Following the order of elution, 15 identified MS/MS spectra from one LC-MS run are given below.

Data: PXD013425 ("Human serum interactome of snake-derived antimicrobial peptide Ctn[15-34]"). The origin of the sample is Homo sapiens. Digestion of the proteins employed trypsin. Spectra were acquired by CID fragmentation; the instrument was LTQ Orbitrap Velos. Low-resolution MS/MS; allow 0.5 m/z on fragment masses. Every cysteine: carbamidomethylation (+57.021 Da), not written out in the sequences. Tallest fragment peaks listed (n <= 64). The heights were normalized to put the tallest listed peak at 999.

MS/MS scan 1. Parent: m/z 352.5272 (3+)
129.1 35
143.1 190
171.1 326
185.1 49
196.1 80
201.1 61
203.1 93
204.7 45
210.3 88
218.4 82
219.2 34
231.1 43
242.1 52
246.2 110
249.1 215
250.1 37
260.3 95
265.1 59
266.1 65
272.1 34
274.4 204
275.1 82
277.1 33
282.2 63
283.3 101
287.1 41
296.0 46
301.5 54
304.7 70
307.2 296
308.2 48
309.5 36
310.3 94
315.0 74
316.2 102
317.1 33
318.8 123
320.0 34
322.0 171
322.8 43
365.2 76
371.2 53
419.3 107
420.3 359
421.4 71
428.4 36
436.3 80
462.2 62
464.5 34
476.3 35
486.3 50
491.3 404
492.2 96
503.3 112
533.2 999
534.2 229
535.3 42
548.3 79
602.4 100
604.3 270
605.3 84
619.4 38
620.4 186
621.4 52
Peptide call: KHVAEAICK - 99%
Explained intensity: 34%
Precursor neutral mass: 1054.560 Da
Order taken from the database: K1-H2, C8-K9
Fragment annotation: y(4) 2+ (246.2), b(2)-NH3 (249.1), b(2) (266.1), b(5)-H2O 2+ (274.4), b(5) 2+ (283.3), y(2) (307.2), b(6) 2+ (318.8), b(3) (365.2), y(3) (420.3), y(3) isotope (421.4), b(4) (436.3), y(4) (491.3), y(4) isotope (492.2), y(5) (620.4), y(5) isotope (621.4)

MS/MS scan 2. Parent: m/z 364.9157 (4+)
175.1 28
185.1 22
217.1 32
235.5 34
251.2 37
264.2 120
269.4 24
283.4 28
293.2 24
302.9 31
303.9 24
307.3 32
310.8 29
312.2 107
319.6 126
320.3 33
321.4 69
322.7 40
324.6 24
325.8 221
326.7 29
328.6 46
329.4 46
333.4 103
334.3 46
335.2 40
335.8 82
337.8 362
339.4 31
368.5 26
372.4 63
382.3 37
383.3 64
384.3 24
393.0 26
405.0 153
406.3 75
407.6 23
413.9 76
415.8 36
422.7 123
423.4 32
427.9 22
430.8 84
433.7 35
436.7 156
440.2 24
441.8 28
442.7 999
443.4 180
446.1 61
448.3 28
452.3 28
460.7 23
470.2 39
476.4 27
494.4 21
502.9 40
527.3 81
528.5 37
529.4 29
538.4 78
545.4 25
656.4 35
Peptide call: MLHACTSEGSAHR - 99%
Explained intensity: 40%
Precursor neutral mass: 1455.634 Da
Order taken from the database: T6-S7
Fragment annotation: y(1) (175.1), y(5) 2+ (264.2), y(2) (312.2), y(9) 3+ (335.8), b(3) (382.3), y(3) (383.3), y(11) 3+ (405.0), y(8) 2+ (422.7), y(12) 3+ (442.7), y(4) (470.2), y(5) (527.3), y(6) (656.4)

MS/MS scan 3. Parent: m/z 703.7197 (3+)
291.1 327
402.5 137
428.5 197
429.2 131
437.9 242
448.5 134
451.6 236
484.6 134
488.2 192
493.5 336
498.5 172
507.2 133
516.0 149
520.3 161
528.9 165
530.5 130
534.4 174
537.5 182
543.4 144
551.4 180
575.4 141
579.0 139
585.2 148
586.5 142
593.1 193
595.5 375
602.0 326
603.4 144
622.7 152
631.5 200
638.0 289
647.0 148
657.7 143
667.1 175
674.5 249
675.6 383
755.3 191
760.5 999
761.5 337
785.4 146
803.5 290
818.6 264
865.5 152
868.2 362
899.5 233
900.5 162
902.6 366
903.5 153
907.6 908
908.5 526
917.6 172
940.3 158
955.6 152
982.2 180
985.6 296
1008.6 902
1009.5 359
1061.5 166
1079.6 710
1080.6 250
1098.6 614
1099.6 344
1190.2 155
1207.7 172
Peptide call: GRNKFVTVQATFGTQVVEK - 99%
Explained intensity: 52%
Precursor neutral mass: 2108.137 Da
Order taken from the database: G1-F5, V6-T7, G13-V16
Fragment annotation: b(7) 2+ (402.5), b(9) 2+ (516.0), b(10) 2+ (551.4), a(5) (575.4), b(11) 2+ (602.0), b(5) (603.4), a(6) (674.5), b(12) 2+ (675.6), y(7) (760.5), y(7) isotope (761.5), b(7) (803.5), b(15) 2+ or y(15)-H2O 2+ (818.6), b(16) 2+ (868.2), b(8) (902.6), b(8) isotope (903.5), y(8) (907.6), y(8) isotope (908.5), b(17) 2+ (917.6), b(18) 2+ (982.2), y(9) (1008.6), y(9) isotope (1009.5), y(10) (1079.6), y(10) isotope (1080.6), y(11) (1207.7)

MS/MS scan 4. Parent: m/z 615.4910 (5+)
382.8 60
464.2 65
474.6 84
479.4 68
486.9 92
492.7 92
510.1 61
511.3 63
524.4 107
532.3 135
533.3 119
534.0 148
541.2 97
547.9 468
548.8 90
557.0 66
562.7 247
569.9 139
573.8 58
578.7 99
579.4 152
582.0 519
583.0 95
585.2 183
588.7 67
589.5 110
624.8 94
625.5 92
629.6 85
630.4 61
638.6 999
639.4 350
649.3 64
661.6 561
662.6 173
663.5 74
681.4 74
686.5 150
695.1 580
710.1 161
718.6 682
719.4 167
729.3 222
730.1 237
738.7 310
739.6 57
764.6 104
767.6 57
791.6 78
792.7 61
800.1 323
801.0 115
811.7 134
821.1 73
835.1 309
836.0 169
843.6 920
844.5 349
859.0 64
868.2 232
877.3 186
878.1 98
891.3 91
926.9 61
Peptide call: YHM[+15.9949]KADSVVDLLSYNVQGSGETTYDHK - 99%
Explained intensity: 47%
Precursor neutral mass: 3072.419 Da
Order taken from the database: Y1-V9, V16-Q17, G18-E21, T22-K27
Fragment annotation: y(6) 2+ (382.8), b(9) 2+ (524.4), y(10) 2+ (547.9), b(10) 2+ (582.0), b(11) 2+ (638.6), y(12) 2+ (661.6), b(12) 2+ (695.1), y(13) 2+ (718.6), b(13) 2+ (738.7), y(14) 2+ (800.1), y(15) 2+ (843.6), b(15) 2+ (877.3)

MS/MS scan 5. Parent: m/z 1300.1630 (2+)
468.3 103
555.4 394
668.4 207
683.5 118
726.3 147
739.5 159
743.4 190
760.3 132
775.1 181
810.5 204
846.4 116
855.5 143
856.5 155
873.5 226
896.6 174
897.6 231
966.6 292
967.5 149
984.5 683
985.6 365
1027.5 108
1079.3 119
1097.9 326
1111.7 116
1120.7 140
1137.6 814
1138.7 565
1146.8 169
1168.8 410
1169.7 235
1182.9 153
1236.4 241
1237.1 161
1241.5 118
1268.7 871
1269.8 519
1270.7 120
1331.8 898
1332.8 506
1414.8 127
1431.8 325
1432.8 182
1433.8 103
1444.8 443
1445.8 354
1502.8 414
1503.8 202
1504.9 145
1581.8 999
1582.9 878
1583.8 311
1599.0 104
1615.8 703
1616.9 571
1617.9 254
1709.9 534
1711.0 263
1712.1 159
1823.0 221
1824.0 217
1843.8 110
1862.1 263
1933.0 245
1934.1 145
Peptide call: GAYQNNEIKHIYAISSAALSASYK - 99%
Explained intensity: 76%
Precursor neutral mass: 2598.311 Da
Order taken from the database: G1-A2, Y3-E7, A21-K24
Fragment annotation: y(4) (468.3), y(5) (555.4), y(6) (668.4), y(7) (739.5), b(7)-NH3 (760.3), y(8) (810.5), y(16) 2+ (855.5), b(8)-NH3 (873.5), y(9) (897.6), b(18) 2+ or y(10)-H2O (966.6), y(10) (984.5), y(10) isotope (985.6), b(10)-H2O (1137.6), b(10)-H2O isotope (1138.7), y(12) (1168.8), y(12) isotope (1169.7), y(22) 2+ (1236.4), b(11) (1268.7), b(11) isotope (1269.8), y(13) (1331.8), y(13) isotope (1332.8), b(12) (1431.8), b(12) isotope (1432.8), y(14) (1444.8), y(14) isotope (1445.8), b(13) (1502.8), b(13) isotope (1503.8), y(15) (1581.8), y(15) isotope (1582.9), b(14) (1615.8), b(14) isotope (1616.9), y(16) (1709.9), y(16) isotope (1711.0), y(17) (1823.0), y(17) isotope (1824.0), b(17)-NH3 (1843.8)

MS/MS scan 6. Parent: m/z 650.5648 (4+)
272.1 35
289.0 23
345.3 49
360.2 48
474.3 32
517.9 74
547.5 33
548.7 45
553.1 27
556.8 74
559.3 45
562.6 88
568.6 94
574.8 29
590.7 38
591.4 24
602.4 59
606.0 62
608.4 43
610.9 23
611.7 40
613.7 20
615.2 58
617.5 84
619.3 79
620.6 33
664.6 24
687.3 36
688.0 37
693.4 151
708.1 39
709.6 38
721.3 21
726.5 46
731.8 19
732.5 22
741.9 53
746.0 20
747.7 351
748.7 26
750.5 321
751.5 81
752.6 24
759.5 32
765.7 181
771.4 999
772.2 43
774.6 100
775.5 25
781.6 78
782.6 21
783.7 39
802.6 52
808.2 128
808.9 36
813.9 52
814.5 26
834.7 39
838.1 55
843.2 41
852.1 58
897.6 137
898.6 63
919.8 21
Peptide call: CQAYESNRESLLNHFLYEVAR - 99%
Explained intensity: 53%
Precursor neutral mass: 2598.230 Da
Order taken from the database: C1-Q2, E5-H14, L16-Y17, V19-R21
Fragment annotation: b(2) (289.0), y(3) (345.3), b(3) (360.2), y(4) (474.3), b(14) 3+ (568.6), b(15) 3+ (617.5), y(17) 3+ (693.4), y(18) 3+ (747.7), y(6) (750.5), y(6) isotope (751.5), y(19) 3+ (771.4), b(13)-H2O 2+ (774.6), y(7) (897.6), y(7) isotope (898.6)

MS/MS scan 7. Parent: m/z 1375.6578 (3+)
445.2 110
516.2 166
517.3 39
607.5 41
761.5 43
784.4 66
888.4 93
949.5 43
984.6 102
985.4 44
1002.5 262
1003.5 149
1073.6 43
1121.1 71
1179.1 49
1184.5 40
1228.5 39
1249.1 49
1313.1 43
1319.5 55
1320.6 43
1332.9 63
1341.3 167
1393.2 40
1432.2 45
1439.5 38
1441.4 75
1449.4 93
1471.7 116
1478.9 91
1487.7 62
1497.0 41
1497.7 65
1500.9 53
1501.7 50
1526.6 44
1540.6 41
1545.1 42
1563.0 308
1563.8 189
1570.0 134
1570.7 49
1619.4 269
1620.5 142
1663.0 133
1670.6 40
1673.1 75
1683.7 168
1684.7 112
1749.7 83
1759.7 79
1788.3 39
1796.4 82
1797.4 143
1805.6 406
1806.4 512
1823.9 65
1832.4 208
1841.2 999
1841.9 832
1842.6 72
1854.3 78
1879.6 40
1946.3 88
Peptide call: ESQDKTLSLPELEQQQEQQQEQQQEQVQMLAPLES - 90%
Explained intensity: 40%
Precursor neutral mass: 4123.952 Da
Order taken from the database: E1-L9, P10-E11, L12-Q20, E25-Q26, M29-L30, P32-S35
Fragment annotation: y(4) (445.2), y(5) (516.2), y(5) isotope (517.3), b(7)-H2O (784.4), y(8) (888.4), b(9) (1002.5), b(9) isotope (1003.5), b(20) 2+ (1184.5), b(11) (1228.5), b(21) 2+ (1249.1), b(22) 2+ (1313.1), b(24)-H2O 2+ (1432.2), b(24) 2+ (1441.4), b(26) 2+ (1570.0), b(27) 2+ (1619.4), b(28) 2+ (1683.7), b(30)-H2O 2+ (1796.4), b(30) 2+ (1805.6), b(31) 2+ (1841.2)

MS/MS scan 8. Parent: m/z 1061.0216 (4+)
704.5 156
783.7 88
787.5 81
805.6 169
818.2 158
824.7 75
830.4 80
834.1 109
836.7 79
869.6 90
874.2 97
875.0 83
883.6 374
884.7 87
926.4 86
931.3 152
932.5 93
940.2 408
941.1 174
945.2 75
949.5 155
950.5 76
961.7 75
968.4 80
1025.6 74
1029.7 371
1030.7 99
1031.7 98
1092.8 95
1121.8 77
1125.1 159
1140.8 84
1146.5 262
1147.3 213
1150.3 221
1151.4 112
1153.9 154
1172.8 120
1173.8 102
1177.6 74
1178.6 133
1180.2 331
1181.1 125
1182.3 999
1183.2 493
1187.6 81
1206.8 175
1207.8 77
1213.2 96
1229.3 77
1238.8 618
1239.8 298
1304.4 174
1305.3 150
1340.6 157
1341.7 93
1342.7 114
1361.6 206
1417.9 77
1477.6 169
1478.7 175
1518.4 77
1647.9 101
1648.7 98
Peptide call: LKHLIVTPSGCGEQNMIGM[+15.9949]TPTVIAVHYLDETEQWEK - 90%
Explained intensity: 57%
Precursor neutral mass: 4240.057 Da
Order taken from the database: L1-I5, P8-C11, G12-N15, M19-T20, P21-I24, A25-V26, L29-D30, E31-K37
Fragment annotation: b(6) (704.5), b(7)-H2O (787.5), b(7) (805.6), b(15) 2+ (818.2), y(13) 2+ (824.7), b(16) 2+ (883.6), b(17) 2+ (940.2), y(7) (949.5), y(7) isotope (950.5), a(9) (961.7), y(17) 2+ or b(10)-NH3 (1029.7), b(20) 2+ (1092.8), y(30) 3+ (1146.5), y(19) 2+ (1153.9), y(9) (1177.6), y(31) 3+ (1180.2), y(20) 2+ (1182.3), b(11) (1206.8), b(11) isotope (1207.8), y(32) 3+ (1213.2), y(21) 2+ (1238.8), y(22) 2+ (1304.4), y(10) (1340.6), y(10) isotope (1341.7), y(11) (1477.6), y(11) isotope (1478.7), y(26) 2+ (1518.4), y(13) (1647.9), y(13) isotope (1648.7)

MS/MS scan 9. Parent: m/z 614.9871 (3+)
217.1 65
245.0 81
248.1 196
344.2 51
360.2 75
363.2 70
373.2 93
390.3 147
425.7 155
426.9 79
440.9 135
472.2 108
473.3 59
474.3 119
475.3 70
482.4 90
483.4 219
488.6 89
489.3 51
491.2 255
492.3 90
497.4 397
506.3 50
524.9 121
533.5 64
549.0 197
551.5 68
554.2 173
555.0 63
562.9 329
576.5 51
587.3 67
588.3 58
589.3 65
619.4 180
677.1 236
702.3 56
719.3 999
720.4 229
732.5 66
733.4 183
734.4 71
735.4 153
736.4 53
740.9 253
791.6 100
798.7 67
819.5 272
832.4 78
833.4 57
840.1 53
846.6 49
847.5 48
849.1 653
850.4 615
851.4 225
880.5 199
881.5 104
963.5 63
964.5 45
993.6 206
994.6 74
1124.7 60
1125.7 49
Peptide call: YTISSALNLM[+15.9949]QICKGK - 90%
Explained intensity: 38%
Precursor neutral mass: 1841.939 Da
Order taken from the database: Y1-L7, Q11-G15
Fragment annotation: b(3)-H2O (360.2), b(8) 2+ (425.7), y(7) 2+ (440.9), y(4)-H2O (474.3), b(9) 2+ (482.4), y(8) 2+ (497.4), y(9) 2+ (554.2), y(5)-H2O (587.3), y(6) (733.4), y(6) isotope (734.4), b(15) 2+ (849.1), b(8) (850.4), b(8) isotope (851.4), y(7) (880.5), y(7) isotope (881.5), b(9) (963.5), b(9) isotope (964.5), y(8) (993.6), y(8) isotope (994.6)

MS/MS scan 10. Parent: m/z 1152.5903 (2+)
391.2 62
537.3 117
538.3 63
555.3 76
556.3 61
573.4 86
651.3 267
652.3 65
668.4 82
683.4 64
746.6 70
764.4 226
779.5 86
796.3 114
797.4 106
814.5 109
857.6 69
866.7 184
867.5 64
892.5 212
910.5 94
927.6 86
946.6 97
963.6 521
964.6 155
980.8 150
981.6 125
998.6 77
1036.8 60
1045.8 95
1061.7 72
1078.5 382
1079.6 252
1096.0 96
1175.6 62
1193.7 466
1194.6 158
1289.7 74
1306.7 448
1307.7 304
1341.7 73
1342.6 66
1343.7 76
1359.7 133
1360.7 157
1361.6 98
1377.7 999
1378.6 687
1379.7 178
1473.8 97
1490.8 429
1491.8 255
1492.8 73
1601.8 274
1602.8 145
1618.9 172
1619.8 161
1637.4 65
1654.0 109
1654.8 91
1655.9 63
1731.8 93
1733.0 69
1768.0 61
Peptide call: ITENDIQIALDDAKINFNEK - 99%
Explained intensity: 87%
Precursor neutral mass: 2303.166 Da
Order taken from the database: E3-D5, F17-K20
Fragment annotation: y(4) (537.3), b(5)-H2O (555.3), b(5) (573.4), y(5) (651.3), y(5) isotope (652.3), b(6)-H2O (668.4), y(6) (764.4), b(7)-H2O (796.3), b(7) (814.5), y(15)-H2O 2+ (857.6), y(15) 2+ (866.7), y(7) (892.5), b(8)-NH3 (910.5), b(8) (927.6), y(8)-NH3 (946.6), y(8) (963.6), y(8) isotope (964.6), b(9) (998.6), y(18) 2+ (1045.8), y(9)-NH3 (1061.7), y(9) (1078.5), y(9) isotope (1079.6), y(19) 2+ (1096.0), y(10)-H2O (1175.6), y(10) (1193.7), y(10) isotope (1194.6), y(11)-NH3 (1289.7), y(11) (1306.7), y(11) isotope (1307.7), b(12) (1341.7), b(12) isotope (1342.6), y(12)-H2O (1359.7), y(12)-NH3 (1360.7), y(12)-NH3 isotope (1361.6), y(12) (1377.7), y(12) isotope (1378.6), y(13)-NH3 (1473.8), y(13) (1490.8), y(13) isotope (1491.8), y(14)-NH3 (1601.8), y(14)-NH3 isotope (1602.8), y(14) (1618.9), y(14) isotope (1619.8), b(15) (1654.0), b(15) isotope (1654.8), y(15) (1731.8), y(15) isotope (1733.0), b(16) (1768.0)

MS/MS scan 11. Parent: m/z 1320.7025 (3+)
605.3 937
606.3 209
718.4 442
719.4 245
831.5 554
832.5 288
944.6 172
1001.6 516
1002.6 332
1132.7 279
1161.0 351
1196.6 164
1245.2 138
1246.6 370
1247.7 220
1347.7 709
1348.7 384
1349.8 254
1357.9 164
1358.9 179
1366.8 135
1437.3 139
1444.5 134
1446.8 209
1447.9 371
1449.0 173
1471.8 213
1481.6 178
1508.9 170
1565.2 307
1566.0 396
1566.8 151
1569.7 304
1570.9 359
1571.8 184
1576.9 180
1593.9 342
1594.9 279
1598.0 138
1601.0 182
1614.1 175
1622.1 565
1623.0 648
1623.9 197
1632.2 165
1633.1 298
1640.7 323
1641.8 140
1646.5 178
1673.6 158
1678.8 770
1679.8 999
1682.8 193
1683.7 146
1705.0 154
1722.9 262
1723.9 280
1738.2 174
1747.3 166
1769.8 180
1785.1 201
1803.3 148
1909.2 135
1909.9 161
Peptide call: AGVKLEVANM[+15.9949]QAELVAKPSVSVEFVTNMGIIIPDFAR - 99%
Explained intensity: 61%
Precursor neutral mass: 3959.086 Da
Order taken from the database: A1-V3, L5-V7, A8-A12, E13-V15, K17-V22, P33-R37
Fragment annotation: y(5) (605.3), y(5) isotope (606.3), y(6) (718.4), y(6) isotope (719.4), y(7) (831.5), y(7) isotope (832.5), y(8) (944.6), y(9) (1001.6), y(9) isotope (1002.6), y(10) (1132.7), y(21) 2+ (1161.0), y(22) 2+ or y(33)-H2O 3+ (1196.6), y(34) 3+ (1245.2), y(11) (1246.6), y(11) isotope (1247.7), y(12) (1347.7), y(12) isotope (1348.7), b(26) 2+ or y(25)-H2O 2+ (1357.9), y(25) 2+ (1366.8), y(13) (1446.8), b(29) 2+ (1508.9), b(30) 2+ (1565.2), b(15) (1569.7), b(15) isotope (1570.9), y(14) (1593.9), y(14) isotope (1594.9), b(31) 2+ (1622.1), y(30) 2+ (1632.2), b(16) (1640.7), b(16) isotope (1641.8), b(32) 2+ (1678.8), y(15) (1722.9), y(15) isotope (1723.9), y(33) 2+ (1803.3)

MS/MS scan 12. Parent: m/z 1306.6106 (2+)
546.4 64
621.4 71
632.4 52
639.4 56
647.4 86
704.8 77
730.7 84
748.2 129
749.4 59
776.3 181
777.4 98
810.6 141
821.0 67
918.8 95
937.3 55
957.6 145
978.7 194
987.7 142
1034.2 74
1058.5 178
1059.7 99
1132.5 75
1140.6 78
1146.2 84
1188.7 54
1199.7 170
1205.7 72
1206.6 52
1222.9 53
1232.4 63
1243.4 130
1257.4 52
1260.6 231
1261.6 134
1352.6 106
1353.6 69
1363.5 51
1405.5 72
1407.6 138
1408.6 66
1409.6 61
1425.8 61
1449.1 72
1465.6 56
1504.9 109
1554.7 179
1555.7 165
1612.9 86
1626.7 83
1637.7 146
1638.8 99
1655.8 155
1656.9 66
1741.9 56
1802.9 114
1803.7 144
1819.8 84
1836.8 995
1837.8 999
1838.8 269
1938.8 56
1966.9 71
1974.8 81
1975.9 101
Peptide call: TICTYHPNCLFFTFYTNVWK - 99%
Explained intensity: 72%
Precursor neutral mass: 2611.207 Da
Order taken from the database: T1-I2, C3-Y5, P7-L10, N17-V18, W19-K20
Fragment annotation: y(4) (546.4), b(5)-H2O (621.4), b(5) (639.4), y(5) (647.4), a(6) (748.2), b(6) (776.3), b(6) isotope (777.4), y(6) (810.6), y(7) (957.6), y(15)-H2O 2+ (978.7), y(15) 2+ or b(8) (987.7), b(16) 2+ (1034.2), y(8) (1058.5), y(8) isotope (1059.7), b(18) 2+ (1140.6), y(9)-NH3 (1188.7), y(18) 2+ (1199.7), y(9) (1205.7), y(9) isotope (1206.6), b(10) (1260.6), b(10) isotope (1261.6), y(10) (1352.6), y(10) isotope (1353.6), b(11) (1407.6), b(11) isotope (1408.6), b(12) (1554.7), b(12) isotope (1555.7), b(13)-H2O (1637.7), b(13) (1655.8), b(13) isotope (1656.9), b(14) (1802.9), b(14) isotope (1803.7), y(14)-NH3 (1819.8), y(14) (1836.8), y(14) isotope (1837.8)

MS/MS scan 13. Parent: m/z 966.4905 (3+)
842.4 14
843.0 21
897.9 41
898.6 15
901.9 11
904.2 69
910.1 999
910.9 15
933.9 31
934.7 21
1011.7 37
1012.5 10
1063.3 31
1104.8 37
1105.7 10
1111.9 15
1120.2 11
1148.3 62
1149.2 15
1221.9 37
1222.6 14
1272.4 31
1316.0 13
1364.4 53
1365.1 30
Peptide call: AVPSTFSWLDTVTVTQDGLSMMINRK - 90%
Explained intensity: 76%
Precursor neutral mass: 2896.450 Da
Order taken from the database: A1-V2, P3-S4, L9-K26
Fragment annotation: y(24) 3+ (910.1), y(18) 2+ (1011.7), y(19) 2+ (1104.8), y(20) 2+ (1148.3), y(21) 2+ (1221.9), y(22) 2+ (1272.4), y(24) 2+ (1364.4)

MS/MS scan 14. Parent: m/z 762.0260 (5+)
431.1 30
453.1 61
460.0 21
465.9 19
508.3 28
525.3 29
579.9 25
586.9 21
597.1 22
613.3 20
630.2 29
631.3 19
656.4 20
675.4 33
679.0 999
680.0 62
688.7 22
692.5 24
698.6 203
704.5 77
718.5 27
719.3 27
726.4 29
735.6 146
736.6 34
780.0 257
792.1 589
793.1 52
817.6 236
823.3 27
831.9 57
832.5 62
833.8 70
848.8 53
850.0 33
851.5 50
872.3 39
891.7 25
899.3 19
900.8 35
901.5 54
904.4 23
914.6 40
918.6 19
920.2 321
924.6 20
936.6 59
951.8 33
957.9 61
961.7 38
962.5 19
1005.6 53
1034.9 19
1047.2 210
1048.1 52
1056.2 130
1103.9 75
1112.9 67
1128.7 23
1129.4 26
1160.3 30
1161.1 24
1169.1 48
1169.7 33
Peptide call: AVSM[+15.9949]PSFSILGSDVRVPSYTLILPSLELPVLHVPR - 99%
Explained intensity: 54%
Precursor neutral mass: 3805.094 Da
Order taken from the database: A1-S8, G11-Y19, P24-L28, P29-L31, H32-R35
Fragment annotation: y(4) (508.3), y(12) 2+ (679.0), y(13) 2+ (735.6), y(14) 2+ (792.1), y(7) (817.6), b(8) (823.3), y(25) 3+ (920.2), b(19) 2+ (1005.6), b(20)-H2O 2+ (1047.2), b(20) 2+ (1056.2)

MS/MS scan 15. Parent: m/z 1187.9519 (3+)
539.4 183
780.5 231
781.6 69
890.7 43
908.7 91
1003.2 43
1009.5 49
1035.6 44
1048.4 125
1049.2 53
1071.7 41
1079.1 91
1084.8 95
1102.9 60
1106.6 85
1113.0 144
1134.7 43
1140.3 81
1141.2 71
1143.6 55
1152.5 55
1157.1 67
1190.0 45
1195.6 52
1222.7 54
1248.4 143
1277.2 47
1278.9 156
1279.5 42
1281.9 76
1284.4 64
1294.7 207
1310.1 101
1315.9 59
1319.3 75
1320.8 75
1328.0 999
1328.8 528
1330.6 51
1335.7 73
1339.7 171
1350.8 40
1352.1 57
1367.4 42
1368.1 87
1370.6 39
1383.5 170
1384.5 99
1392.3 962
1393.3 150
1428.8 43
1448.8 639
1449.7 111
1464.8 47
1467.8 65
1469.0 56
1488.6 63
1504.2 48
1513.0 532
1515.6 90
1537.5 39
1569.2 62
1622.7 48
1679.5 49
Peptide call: [-17.0265]-QTVNLQLQPYSLVTTLNSDLKYNALDLTNNGK - 90%
Explained intensity: 25%
Precursor neutral mass: 3560.834 Da
Order taken from the database: Q1-L5, Q6-L7, Y10-V13, T14-L20, Y22-L27, T28-K32
Fragment annotation: b(5) (539.4), b(7) (780.5), b(7) isotope (781.6), b(8) (908.7), y(19) 2+ (1048.4), b(20) 2+ (1106.6), y(11) (1222.7), y(23) 2+ (1279.5), y(24) 2+ (1328.0), b(13) (1467.8), b(13) isotope (1469.0), b(27) 2+ (1515.6)